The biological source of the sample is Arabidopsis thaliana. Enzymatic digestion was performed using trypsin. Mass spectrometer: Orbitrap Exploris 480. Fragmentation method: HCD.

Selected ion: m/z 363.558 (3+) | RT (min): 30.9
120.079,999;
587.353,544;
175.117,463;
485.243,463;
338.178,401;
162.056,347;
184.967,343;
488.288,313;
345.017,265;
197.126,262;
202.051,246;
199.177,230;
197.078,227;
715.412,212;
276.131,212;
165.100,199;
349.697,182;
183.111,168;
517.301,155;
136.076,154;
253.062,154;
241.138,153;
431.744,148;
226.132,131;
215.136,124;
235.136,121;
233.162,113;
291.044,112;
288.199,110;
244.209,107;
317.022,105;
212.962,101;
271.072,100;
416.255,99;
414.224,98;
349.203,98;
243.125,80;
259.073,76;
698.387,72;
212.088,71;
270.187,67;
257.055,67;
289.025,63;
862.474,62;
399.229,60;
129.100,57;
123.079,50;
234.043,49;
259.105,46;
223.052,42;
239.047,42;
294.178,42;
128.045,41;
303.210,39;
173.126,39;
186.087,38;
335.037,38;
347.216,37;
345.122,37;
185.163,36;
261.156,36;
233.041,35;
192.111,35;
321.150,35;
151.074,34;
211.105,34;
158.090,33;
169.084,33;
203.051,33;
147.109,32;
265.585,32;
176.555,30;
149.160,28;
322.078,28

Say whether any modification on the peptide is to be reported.
No reportable modification.

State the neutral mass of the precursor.
Neutral mass: 1087.652 Da; formula: (m/z − 1.00728) × 3.

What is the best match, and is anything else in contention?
{"IIFQVGQKR": "high"}

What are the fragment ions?
ion	m/z
Imm-F	120.079
y5	587.353
y1	175.117
y4	488.288
a2	199.177
y6	715.412
y6-NH3++	349.697
y7++	431.744
y6-NH3	698.387
y7	862.474
y5++	294.178
y2	303.210
y1-NH3	158.090

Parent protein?
non-specific serine/threonine protein kinase (AT9943_LOCUS10940, A0A7G2EPX0), residues 605 to 613; number of other genes with the same peptide: 1.

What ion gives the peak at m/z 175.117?
m/z 175.117: y1, the last residue (R), charge 1+.